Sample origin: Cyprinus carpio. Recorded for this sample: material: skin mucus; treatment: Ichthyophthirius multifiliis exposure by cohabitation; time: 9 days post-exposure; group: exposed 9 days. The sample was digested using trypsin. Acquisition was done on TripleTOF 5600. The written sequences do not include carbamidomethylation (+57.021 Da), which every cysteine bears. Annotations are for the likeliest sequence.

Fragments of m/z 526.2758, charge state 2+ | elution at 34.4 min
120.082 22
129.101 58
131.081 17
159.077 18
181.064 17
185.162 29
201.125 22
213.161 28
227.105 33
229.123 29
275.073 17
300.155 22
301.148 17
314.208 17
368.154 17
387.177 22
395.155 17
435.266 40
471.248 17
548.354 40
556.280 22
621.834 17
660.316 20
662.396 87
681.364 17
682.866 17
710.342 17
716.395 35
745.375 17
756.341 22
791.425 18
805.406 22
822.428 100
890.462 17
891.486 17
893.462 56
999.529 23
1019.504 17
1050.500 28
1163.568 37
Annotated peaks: 435.266 y3 +IFR, 548.354 y4 +L, 662.396 y5 +N, 822.428 y6 +C, 893.462 y7 +A, 159.077 b2 +AS, 805.406 y6-NH3, 131.081 a2, 120.082 Imm-F
Likeliest peptide: ASACNLIFR, probability 0.90
PTMs: only the fixed ones | Formula: C45H74N14O13S | Bonds covered: 5 of 8 | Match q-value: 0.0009 | Measured neutral mass: 1050.537 Da